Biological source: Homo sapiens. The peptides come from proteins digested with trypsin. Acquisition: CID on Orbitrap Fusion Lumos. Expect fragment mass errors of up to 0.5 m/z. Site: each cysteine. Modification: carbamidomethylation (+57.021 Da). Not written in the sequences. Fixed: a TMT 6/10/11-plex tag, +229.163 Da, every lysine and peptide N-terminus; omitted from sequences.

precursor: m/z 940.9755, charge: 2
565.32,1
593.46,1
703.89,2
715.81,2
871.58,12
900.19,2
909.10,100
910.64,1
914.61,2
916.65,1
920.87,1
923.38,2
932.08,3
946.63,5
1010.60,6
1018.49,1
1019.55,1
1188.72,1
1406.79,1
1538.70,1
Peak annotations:
y(8) 1010.60
b(3) 593.46
b(5) 871.58
b(8) 1188.72
precursor-H2O 2+ 932.08
Potential peptides:
1) LSYYDGM[Oxidation]IQLNYR: strong
PTMs: oxidation on M7; Chemical formula: C82[13C]4H130N19[15N]O25S; Theoretical neutral mass: 1879.9341 Da; Share of listed intensity explained: 16%; Bond coverage: 3 of 12; From protein: Cation-independent mannose-6-phosphate receptor (IGF2R, P11717); Organism: Homo sapiens; Precursor neutral mass: 1879.936 Da